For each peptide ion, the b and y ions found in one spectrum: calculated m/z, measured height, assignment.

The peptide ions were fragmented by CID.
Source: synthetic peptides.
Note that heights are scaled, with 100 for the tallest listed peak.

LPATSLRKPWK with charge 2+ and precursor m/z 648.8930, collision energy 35
211.144 6 b(2)
282.181 5 b(3)
333.192 5 y(2)
370.227 1 b(7) 2+
383.229 4 b(4)
414.266 1 y(6) 2+
430.245 31 y(3)
434.274 3 b(8) 2+
470.261 9 b(5)
508.306 22 y(8) 2+
543.825 11 y(9) 2+
558.340 17 y(4)
575.840 42 b(10) 2+
583.345 78 b(6)
592.351 100 y(10) 2+
714.441 24 y(5)
739.446 17 b(7)
827.525 9 y(6)
867.541 71 b(8)
914.557 23 y(7)
964.594 4 b(9)
1015.605 20 y(8)
1086.642 22 y(9)
1150.673 11 b(10)
1183.695 4 y(10)

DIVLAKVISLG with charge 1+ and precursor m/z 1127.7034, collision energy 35
328.187 2 b(3)
389.239 1 y(4)
441.271 5 b(4)
488.308 1 y(5)
512.308 14 b(5)
616.403 3 y(6)
640.403 6 b(6)
687.440 2 y(7)
739.471 39 b(7)
800.524 2 y(8)
852.555 48 b(8)
899.592 1 y(9)
939.587 20 b(9)
1012.677 2 y(10)
1052.671 100 b(10)

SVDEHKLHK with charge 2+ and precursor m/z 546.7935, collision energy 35
187.108 15 b(2)
263.179 1 y(4) 2+
284.172 19 y(2)
302.135 16 b(3)
331.708 7 y(5) 2+
348.669 1 b(6) 2+
396.230 21 y(6) 2+
397.256 25 y(3)
405.211 6 b(7) 2+
431.177 11 b(4)
453.743 100 y(7) 2+
473.741 78 b(8) 2+
503.277 11 y(8) 2+
525.351 42 y(4)
568.236 28 b(5)
662.410 51 y(5)
696.331 34 b(6)
791.452 46 y(6)
809.415 56 b(7)
906.479 48 y(7)
946.474 85 b(8)

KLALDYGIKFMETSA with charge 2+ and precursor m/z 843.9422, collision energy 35
242.186 1 b(2)
278.135 5 y(3)
313.223 5 b(3)
381.213 2 b(7) 2+
407.177 6 y(4)
407.194 6 y(7) 2+
426.307 14 b(4)
492.247 1 y(9) 2+
501.803 1 b(9) 2+
538.218 5 y(5)
541.334 53 b(5)
575.337 4 b(10) 2+
631.292 3 y(11) 2+
640.857 5 b(11) 2+
685.286 11 y(6)
704.398 32 b(6)
705.378 34 b(12) 2+
723.353 2 y(13) 2+
755.902 38 b(13) 2+
761.419 16 b(7)
779.895 5 y(14) 2+
799.418 65 b(14) 2+
813.381 60 y(7)
874.503 100 b(8)
926.465 10 y(8)
983.487 33 y(9)
1002.598 37 b(9)
1146.550 75 y(10)
1149.667 19 b(10)
1261.577 29 y(11)
1280.707 29 b(11)
1374.661 14 y(12)
1409.750 22 b(12)
1445.698 23 y(13)
1510.797 2 b(13)
1558.782 12 y(14)
1597.829 1 b(14)

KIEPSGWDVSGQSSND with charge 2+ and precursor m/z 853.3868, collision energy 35
242.186 1 b(2)
248.088 2 y(2)
335.120 4 y(3)
371.229 27 b(3)
422.152 13 y(4)
457.224 1 b(8) 2+
468.282 1 b(4)
506.759 1 b(9) 2+
550.210 4 y(5)
550.275 4 b(10) 2+
555.314 9 b(5)
607.232 16 y(6)
612.335 6 b(6)
686.331 7 b(13) 2+
694.264 54 y(7)
729.847 5 b(14) 2+
786.868 23 b(15) 2+
793.332 16 y(8)
798.414 53 b(7)
908.359 26 y(9)
913.441 23 b(8)
1012.510 100 b(9)
1094.438 5 y(10)
1099.542 38 b(10)
1151.460 10 y(11)
1156.563 10 b(11)
1238.492 1 y(12)
1284.622 48 b(12)
1335.545 69 y(13)
1371.654 16 b(13)
1458.686 10 b(14)
1464.587 9 y(14)
1577.671 1 y(15)

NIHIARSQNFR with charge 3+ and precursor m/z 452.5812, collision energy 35
161.597 1 y(2) 2+
175.119 1 y(1)
183.100 3 b(3) 2+
228.134 5 b(2)
239.642 1 b(4) 2+
275.161 1 b(5) 2+
322.187 1 y(2)
353.211 1 b(6) 2+
365.193 6 b(3)
396.727 1 b(7) 2+
404.215 2 y(6) 2+
436.230 1 y(3)
439.733 21 y(7) 2+
478.277 2 b(4)
496.275 42 y(8) 2+
517.778 1 b(9) 2+
549.314 1 b(5)
564.805 100 y(9) 2+
591.312 1 b(10) 2+
621.347 1 y(10) 2+
651.321 1 y(5)
705.415 1 b(6)
792.448 1 b(7)
807.422 1 y(6)
878.459 1 y(7)

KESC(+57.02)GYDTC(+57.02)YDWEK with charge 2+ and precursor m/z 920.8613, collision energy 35
258.145 2 b(2)
276.155 3 y(2)
345.177 3 b(3)
462.235 50 y(3)
505.208 4 b(4)
551.202 1 b(9) 2+
562.229 4 b(5)
577.262 15 y(4)
632.734 1 b(10) 2+
640.250 1 y(9) 2+
690.248 2 b(11) 2+
725.292 14 b(6)
740.325 17 y(5)
748.776 3 y(11) 2+
783.287 7 b(12) 2+
792.292 3 y(12) 2+
840.319 82 b(7)
847.809 8 b(13) 2+
856.814 10 y(13) 2+
900.356 19 y(6)
941.367 7 b(8)
1001.403 100 y(7)
1101.398 13 b(9)
1116.430 45 y(8)
1264.461 20 b(10)
1279.494 17 y(9)
1336.515 37 y(10)
1379.488 92 b(11)
1496.546 13 y(11)
1565.567 27 b(12)
1583.578 48 y(12)
1694.610 32 b(13)
1712.620 23 y(13)

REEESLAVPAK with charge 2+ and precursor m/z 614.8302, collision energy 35
218.150 3 y(2)
243.158 1 y(5) 2+
286.151 1 b(2)
315.203 45 y(3)
316.138 4 b(5) 2+
343.216 1 y(7) 2+
408.198 2 b(7) 2+
414.271 5 y(4)
415.194 2 b(3)
472.258 1 y(9) 2+
485.308 5 y(5)
506.259 3 b(9) 2+
544.236 3 b(4)
598.392 2 y(6)
631.268 1 b(5)
685.424 2 y(7)
744.352 4 b(6)
814.467 2 y(8)
815.389 15 b(7)
914.458 100 b(8)
943.509 1 y(9)
1011.511 1 b(9)
1072.552 1 y(10)
1082.548 8 b(10)

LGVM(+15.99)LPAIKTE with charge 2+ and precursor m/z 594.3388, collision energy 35
171.113 1 b(2)
249.108 19 y(2)
270.181 5 b(3)
281.166 1 y(5) 2+
329.692 1 y(6) 2+
377.203 73 y(3)
386.234 1 y(7) 2+
417.217 17 b(4)
459.752 5 y(8) 2+
470.288 2 b(9) 2+
490.287 13 y(4)
509.286 12 y(9) 2+
520.812 28 b(10) 2+
530.301 50 b(5)
537.797 16 y(10) 2+
561.324 6 y(5)
627.353 4 b(6)
658.377 98 y(6)
698.391 12 b(7)
771.461 22 y(7)
811.475 100 b(8)
918.496 14 y(8)
939.570 23 b(9)
1017.565 1 y(9)
1040.617 11 b(10)
1074.586 5 y(10)